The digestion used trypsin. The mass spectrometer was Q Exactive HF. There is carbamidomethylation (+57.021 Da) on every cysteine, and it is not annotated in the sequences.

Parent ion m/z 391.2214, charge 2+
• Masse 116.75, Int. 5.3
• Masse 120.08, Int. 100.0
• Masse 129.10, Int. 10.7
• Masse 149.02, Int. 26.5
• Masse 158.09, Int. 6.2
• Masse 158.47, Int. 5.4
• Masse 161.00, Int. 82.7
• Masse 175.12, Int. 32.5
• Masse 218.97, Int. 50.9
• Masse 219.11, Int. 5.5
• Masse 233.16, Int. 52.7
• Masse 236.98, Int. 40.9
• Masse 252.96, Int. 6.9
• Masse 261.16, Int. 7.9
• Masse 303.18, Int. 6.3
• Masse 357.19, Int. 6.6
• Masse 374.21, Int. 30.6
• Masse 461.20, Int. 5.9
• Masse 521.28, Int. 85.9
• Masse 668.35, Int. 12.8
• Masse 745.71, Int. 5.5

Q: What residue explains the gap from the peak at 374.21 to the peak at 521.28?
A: Between the peaks lies a gap of 147.07, matching phenylalanine (F), for which the residue mass is 147.07.

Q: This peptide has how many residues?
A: It contains 7 residues.

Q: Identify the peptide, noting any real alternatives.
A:
- LFFAGAR (confidence 99%)

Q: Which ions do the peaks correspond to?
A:
- 120.08: imm F
- 158.09: y1-NH3
- 175.12: y1
- 219.11: int. FA
- 233.16: a2
- 261.16: b2
- 303.18: y3
- 357.19: y4-NH3
- 374.21: y4
- 521.28: y5
- 668.35: y6

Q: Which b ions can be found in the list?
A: b2.